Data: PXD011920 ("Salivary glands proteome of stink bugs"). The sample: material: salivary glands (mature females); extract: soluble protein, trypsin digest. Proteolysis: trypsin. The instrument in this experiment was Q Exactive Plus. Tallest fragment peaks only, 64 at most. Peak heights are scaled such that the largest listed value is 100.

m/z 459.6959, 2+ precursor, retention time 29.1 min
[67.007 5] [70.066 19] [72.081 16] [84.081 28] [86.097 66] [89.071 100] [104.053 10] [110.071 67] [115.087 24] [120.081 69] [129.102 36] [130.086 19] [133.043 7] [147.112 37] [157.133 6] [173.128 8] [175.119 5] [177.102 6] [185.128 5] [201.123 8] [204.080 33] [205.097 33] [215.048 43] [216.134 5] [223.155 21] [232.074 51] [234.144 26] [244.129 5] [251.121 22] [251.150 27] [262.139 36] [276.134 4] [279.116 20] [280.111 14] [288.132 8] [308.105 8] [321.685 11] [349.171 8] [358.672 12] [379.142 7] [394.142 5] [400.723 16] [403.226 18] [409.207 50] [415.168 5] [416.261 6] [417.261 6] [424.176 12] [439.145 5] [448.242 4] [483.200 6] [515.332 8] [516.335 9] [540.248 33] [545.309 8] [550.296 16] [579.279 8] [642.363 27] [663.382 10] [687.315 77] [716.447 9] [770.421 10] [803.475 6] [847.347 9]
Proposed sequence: AC(+57.02)FMFDK - confident
Formula: C41H59N9O11S2
Monoisotopic mass: 917.3775 Da
Precursor error: -0.3 ppm
Share of listed intensity explained: 41%
Cleavages seen: 6 of 6
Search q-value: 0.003
Measured neutral mass: 917.377 Da
Fragment matches:
[67.007 5](unassigned) [70.066 19](unassigned) [72.081 16](unassigned) [84.081 28](imm. K-NH3) [86.097 66](unassigned) [89.071 100](unassigned) [104.053 10](imm. M) [110.071 67](unassigned) [115.087 24](unassigned) [120.081 69](imm. F) [129.102 36](y1-H2O) [130.086 19](y1-NH3) [133.043 7](imm. C(cam)) [147.112 37](y1) [157.133 6](unassigned) [173.128 8](unassigned) [175.119 5](unassigned) [177.102 6](unassigned) [185.128 5](unassigned) [201.123 8](unassigned) [204.080 33](a2) [205.097 33](unassigned) [215.048 43](unassigned) [216.134 5](unassigned) [223.155 21](unassigned) [232.074 51](b2) [234.144 26](unassigned) [244.129 5](y2-H2O) [251.121 22](unassigned) [251.150 27](unassigned) [262.139 36](y2) [276.134 4](unassigned) [279.116 20](unassigned) [280.111 14](unassigned) [288.132 8](unassigned) [308.105 8](unassigned) [321.685 11](unassigned) [349.171 8](unassigned) [358.672 12](unassigned) [379.142 7](b3) [394.142 5](int(MFD)) [400.723 16](unassigned) [403.226 18](unassigned) [409.207 50](y3) [415.168 5](y6-H2O^2) [416.261 6](unassigned) [417.261 6](unassigned) [424.176 12](y6^2) [439.145 5](int(C(+57.02)FM)) [448.242 4](unassigned) [483.200 6](unassigned) [515.332 8](unassigned) [516.335 9](unassigned) [540.248 33](y4) [545.309 8](unassigned) [550.296 16](unassigned) [579.279 8](unassigned) [642.363 27](unassigned) [663.382 10](unassigned) [687.315 77](y5) [716.447 9](unassigned) [770.421 10](unassigned) [803.475 6](unassigned) [847.347 9](y6)